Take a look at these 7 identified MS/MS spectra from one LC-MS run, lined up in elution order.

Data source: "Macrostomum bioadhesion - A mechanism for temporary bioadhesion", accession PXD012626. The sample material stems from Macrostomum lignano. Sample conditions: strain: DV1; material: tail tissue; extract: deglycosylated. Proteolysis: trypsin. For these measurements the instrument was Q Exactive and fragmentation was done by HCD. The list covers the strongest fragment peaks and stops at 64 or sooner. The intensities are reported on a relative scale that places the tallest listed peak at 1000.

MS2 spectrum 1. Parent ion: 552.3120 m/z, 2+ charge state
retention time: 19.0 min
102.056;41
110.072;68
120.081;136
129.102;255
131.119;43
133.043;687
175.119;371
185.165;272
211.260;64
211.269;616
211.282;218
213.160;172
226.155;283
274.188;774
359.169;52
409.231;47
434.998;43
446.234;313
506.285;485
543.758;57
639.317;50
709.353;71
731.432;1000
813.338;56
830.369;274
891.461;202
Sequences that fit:
#1 VLC[Carbamidomethyl]PKPPHR - 99%
Molecular formula: C49H82N16O11S
Matched peaks:
102.056;41 [?]
110.072;68 [imm. H]
120.081;136 [?]
129.102;255 [?]
131.119;43 [?]
133.043;687 [imm. C(cam)]
175.119;371 [y1]
185.165;272 [a2]
211.260;64 [?]
211.269;616 [?]
211.282;218 [?]
213.160;172 [b2]
226.155;283 [int. PK]
274.188;774 [?]
359.169;52 [?]
409.231;47 [y3]
434.998;43 [?]
446.234;313 [y7^2]
506.285;485 [y4]
543.758;57 [?]
639.317;50 [?]
709.353;71 [?]
731.432;1000 [y6]
813.338;56 [?]
830.369;274 [?]
891.461;202 [y7]

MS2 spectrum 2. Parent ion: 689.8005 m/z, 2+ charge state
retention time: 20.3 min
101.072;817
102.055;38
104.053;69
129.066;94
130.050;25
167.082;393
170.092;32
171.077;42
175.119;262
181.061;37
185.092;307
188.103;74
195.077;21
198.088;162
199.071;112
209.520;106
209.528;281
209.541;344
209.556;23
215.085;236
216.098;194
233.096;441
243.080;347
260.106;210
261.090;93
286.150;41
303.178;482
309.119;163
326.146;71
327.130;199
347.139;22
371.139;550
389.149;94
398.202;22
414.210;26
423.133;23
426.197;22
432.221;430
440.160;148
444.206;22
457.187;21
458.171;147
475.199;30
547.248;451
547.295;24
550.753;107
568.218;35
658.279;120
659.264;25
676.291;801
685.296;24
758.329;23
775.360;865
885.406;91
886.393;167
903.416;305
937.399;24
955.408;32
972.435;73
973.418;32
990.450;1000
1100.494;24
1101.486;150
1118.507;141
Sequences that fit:
#1 EMQSQVEDEQR - 99%
Molecular formula: C53H87N17O24S
Matched peaks:
101.072;817 [imm. Q]
102.055;38 [a1]
104.053;69 [imm. M]
129.066;94 [?]
130.050;25 [?]
167.082;393 [?]
170.092;32 [?]
171.077;42 [?]
175.119;262 [y1]
181.061;37 [?]
185.092;307 [?]
188.103;74 [int. QS-28]
195.077;21 [?]
198.088;162 [int. QS-18]
199.071;112 [?]
209.520;106 [?]
209.528;281 [?]
209.541;344 [?]
209.556;23 [?]
215.085;236 [?]
216.098;194 [int. QS]
233.096;441 [a2]
243.080;347 [b2-18]
260.106;210 [int. MQ]
261.090;93 [b2]
286.150;41 [y2-17]
303.178;482 [y2]
309.119;163 [?]
326.146;71 [?]
327.130;199 [?]
347.139;22 [int. MQS]
371.139;550 [b3-18]
389.149;94 [b3]
398.202;22 [?]
414.210;26 [y3-18]
423.133;23 [?]
426.197;22 [?]
432.221;430 [y3]
440.160;148 [?]
444.206;22 [?]
457.187;21 [?]
458.171;147 [b4-18]
475.199;30 [int. MQSQ]
547.248;451 [y4]
547.295;24 [?]
550.753;107 [y9-18^2]
568.218;35 [?]
658.279;120 [y5-18]
659.264;25 [y5-17]
676.291;801 [y5]
685.296;24 [b6-18]
758.329;23 [y6-17]
775.360;865 [y6]
885.406;91 [y7-18]
886.393;167 [y7-17]
903.416;305 [y7]
937.399;24 [?]
955.408;32 [?]
972.435;73 [y8-18]
973.418;32 [y8-17]
990.450;1000 [y8]
1100.494;24 [y9-18]
1101.486;150 [y9-17]
1118.507;141 [y9]

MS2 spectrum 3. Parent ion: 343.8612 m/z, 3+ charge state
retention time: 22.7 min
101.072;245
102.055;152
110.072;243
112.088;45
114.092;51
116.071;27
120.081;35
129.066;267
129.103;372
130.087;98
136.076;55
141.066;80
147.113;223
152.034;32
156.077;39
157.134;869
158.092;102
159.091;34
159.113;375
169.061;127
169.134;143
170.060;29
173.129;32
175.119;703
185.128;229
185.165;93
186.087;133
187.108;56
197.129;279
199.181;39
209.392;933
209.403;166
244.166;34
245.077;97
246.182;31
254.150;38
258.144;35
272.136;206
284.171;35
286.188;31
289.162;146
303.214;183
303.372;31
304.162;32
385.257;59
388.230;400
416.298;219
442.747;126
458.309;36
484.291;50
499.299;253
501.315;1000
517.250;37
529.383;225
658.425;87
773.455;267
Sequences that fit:
#1 AGQDELLKR - 99%
Molecular formula: C43H76N14O15
Matched peaks:
101.072;245 [a2]
102.055;152 [imm. E]
110.072;243 [?]
112.088;45 [imm. R-17]
114.092;51 [?]
116.071;27 [?]
120.081;35 [?]
129.066;267 [b2]
129.103;372 [?]
130.087;98 [?]
136.076;55 [?]
141.066;80 [?]
147.113;223 [?]
152.034;32 [?]
156.077;39 [?]
157.134;869 [?]
158.092;102 [y1-17]
159.091;34 [?]
159.113;375 [?]
169.061;127 [?]
169.134;143 [?]
170.060;29 [?]
173.129;32 [?]
175.119;703 [y1]
185.128;229 [?]
185.165;93 [?]
186.087;133 [?]
187.108;56 [?]
197.129;279 [?]
199.181;39 [?]
209.392;933 [?]
209.403;166 [?]
244.166;34 [?]
245.077;97 [?]
246.182;31 [?]
254.150;38 [?]
258.144;35 [?]
272.136;206 [?]
284.171;35 [?]
286.188;31 [y2-17]
289.162;146 [?]
303.214;183 [y2]
303.372;31 [?]
304.162;32 [?]
385.257;59 [?]
388.230;400 [?]
416.298;219 [y3]
442.747;126 [y7-17^2]
458.309;36 [?]
484.291;50 [?]
499.299;253 [?]
501.315;1000 [?]
517.250;37 [?]
529.383;225 [y4]
658.425;87 [y5]
773.455;267 [y6]

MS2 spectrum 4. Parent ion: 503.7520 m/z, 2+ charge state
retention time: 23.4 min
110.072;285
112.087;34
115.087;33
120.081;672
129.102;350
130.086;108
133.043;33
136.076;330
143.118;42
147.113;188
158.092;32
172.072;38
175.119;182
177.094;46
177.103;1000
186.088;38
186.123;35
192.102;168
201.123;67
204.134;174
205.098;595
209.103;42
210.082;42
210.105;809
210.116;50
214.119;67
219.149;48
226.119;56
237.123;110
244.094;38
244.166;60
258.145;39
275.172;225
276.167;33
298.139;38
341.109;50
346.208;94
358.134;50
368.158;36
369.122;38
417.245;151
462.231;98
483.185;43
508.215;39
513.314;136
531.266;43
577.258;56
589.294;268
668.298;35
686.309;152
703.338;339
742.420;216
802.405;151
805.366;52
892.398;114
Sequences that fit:
#1 GFVNGDAAAGK - 99%
Molecular formula: C43H67N13O15
Matched peaks:
110.072;285 [?]
112.087;34 [?]
115.087;33 [?]
120.081;672 [imm. F]
129.102;350 [y1-18]
130.086;108 [y1-17]
133.043;33 [?]
136.076;330 [?]
143.118;42 [?]
147.113;188 [y1]
158.092;32 [?]
172.072;38 [int. NG]
175.119;182 [?]
177.094;46 [?]
177.103;1000 [a2]
186.088;38 [?]
186.123;35 [y2-18]
192.102;168 [?]
201.123;67 [?]
204.134;174 [y2]
205.098;595 [b2]
209.103;42 [?]
210.082;42 [?]
210.105;809 [?]
210.116;50 [?]
214.119;67 [int. VN]
219.149;48 [?]
226.119;56 [?]
237.123;110 [?]
244.094;38 [int. GDA]
244.166;60 [?]
258.145;39 [y3-17]
275.172;225 [y3]
276.167;33 [a3]
298.139;38 [?]
341.109;50 [?]
346.208;94 [y4]
358.134;50 [int. NGDA]
368.158;36 [?]
369.122;38 [?]
417.245;151 [y5]
462.231;98 [?]
483.185;43 [?]
508.215;39 [?]
513.314;136 [?]
531.266;43 [?]
577.258;56 [?]
589.294;268 [y7]
668.298;35 [?]
686.309;152 [y8-17]
703.338;339 [y8]
742.420;216 [?]
802.405;151 [y9]
805.366;52 [?]
892.398;114 [?]

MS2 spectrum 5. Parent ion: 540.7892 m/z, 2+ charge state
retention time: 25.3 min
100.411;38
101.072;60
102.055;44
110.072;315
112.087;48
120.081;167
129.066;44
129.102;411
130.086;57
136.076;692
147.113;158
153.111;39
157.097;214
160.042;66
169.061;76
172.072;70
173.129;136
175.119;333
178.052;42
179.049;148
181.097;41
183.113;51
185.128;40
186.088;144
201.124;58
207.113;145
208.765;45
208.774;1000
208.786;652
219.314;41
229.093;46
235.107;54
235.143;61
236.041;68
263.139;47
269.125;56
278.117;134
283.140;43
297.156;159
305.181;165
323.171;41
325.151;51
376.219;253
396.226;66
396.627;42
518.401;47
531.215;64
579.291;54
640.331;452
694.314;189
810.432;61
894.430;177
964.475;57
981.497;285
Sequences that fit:
#1 VGNGLTYAGTK - 99%
Molecular formula: C47H77N13O16
Matched peaks:
100.411;38 [?]
101.072;60 [?]
102.055;44 [?]
110.072;315 [?]
112.087;48 [?]
120.081;167 [?]
129.066;44 [?]
129.102;411 [a2]
130.086;57 [y1-17]
136.076;692 [imm. Y]
147.113;158 [y1]
153.111;39 [?]
157.097;214 [b2]
160.042;66 [?]
169.061;76 [?]
172.072;70 [?]
173.129;136 [?]
175.119;333 [?]
178.052;42 [?]
179.049;148 [?]
181.097;41 [?]
183.113;51 [?]
185.128;40 [?]
186.088;144 [?]
201.124;58 [?]
207.113;145 [?]
208.765;45 [?]
208.774;1000 [?]
208.786;652 [?]
219.314;41 [?]
229.093;46 [int. GNG]
235.107;54 [?]
235.143;61 [?]
236.041;68 [?]
263.139;47 [?]
269.125;56 [?]
278.117;134 [?]
283.140;43 [?]
297.156;159 [?]
305.181;165 [y3]
323.171;41 [?]
325.151;51 [?]
376.219;253 [y4]
396.226;66 [?]
396.627;42 [?]
518.401;47 [?]
531.215;64 [?]
579.291;54 [?]
640.331;452 [y6]
694.314;189 [?]
810.432;61 [y8]
894.430;177 [?]
964.475;57 [y10-17]
981.497;285 [y10]

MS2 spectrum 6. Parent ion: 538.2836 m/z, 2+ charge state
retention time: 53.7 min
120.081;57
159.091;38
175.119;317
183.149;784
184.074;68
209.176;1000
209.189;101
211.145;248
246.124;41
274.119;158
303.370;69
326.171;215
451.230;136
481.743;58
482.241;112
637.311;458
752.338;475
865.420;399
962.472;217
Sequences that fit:
#1 LPLDWFER - 99%
Molecular formula: C52H74N12O13
Matched peaks:
120.081;57 [imm. F]
159.091;38 [imm. W]
175.119;317 [y1]
183.149;784 [a2]
184.074;68 [?]
209.176;1000 [?]
209.189;101 [?]
211.145;248 [b2]
246.124;41 [?]
274.119;158 [?]
303.370;69 [?]
326.171;215 [int. PLD]
451.230;136 [y3]
481.743;58 [y7^2]
482.241;112 [?]
637.311;458 [y4]
752.338;475 [y5]
865.420;399 [y6]
962.472;217 [y7]

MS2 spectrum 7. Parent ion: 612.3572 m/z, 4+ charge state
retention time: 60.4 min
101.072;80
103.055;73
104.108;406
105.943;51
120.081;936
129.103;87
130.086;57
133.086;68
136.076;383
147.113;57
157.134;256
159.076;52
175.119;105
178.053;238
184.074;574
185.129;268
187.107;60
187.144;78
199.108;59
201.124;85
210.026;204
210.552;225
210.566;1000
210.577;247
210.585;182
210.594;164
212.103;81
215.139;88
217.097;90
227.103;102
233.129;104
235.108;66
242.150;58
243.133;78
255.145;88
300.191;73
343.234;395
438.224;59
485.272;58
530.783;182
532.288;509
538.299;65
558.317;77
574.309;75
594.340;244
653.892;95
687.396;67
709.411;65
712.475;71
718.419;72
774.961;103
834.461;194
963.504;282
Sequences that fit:
#1 LAGTAAAQTLLESLSGHLLAGKPVK - 90%
Molecular formula: C109H188N30O33
Matched peaks:
101.072;80 [imm. Q]
103.055;73 [?]
104.108;406 [?]
105.943;51 [?]
120.081;936 [?]
129.103;87 [y1-18]
130.086;57 [y1-17]
133.086;68 [?]
136.076;383 [?]
147.113;57 [y1]
157.134;256 [a2]
159.076;52 [?]
175.119;105 [?]
178.053;238 [?]
184.074;574 [?]
185.129;268 [b2]
187.107;60 [?]
187.144;78 [?]
199.108;59 [?]
201.124;85 [?]
210.026;204 [?]
210.552;225 [?]
210.566;1000 [?]
210.577;247 [?]
210.585;182 [?]
210.594;164 [?]
212.103;81 [?]
215.139;88 [?]
217.097;90 [?]
227.103;102 [?]
233.129;104 [?]
235.108;66 [?]
242.150;58 [b3]
243.133;78 [?]
255.145;88 [?]
300.191;73 [?]
343.234;395 [y3]
438.224;59 [?]
485.272;58 [b6]
530.783;182 [?]
532.288;509 [?]
538.299;65 [b7-18]
558.317;77 [?]
574.309;75 [?]
594.340;244 [?]
653.892;95 [y13^2]
687.396;67 [?]
709.411;65 [y14-18^2]
712.475;71 [y7]
718.419;72 [y14^2]
774.961;103 [y15^2]
834.461;194 [?]
963.504;282 [?]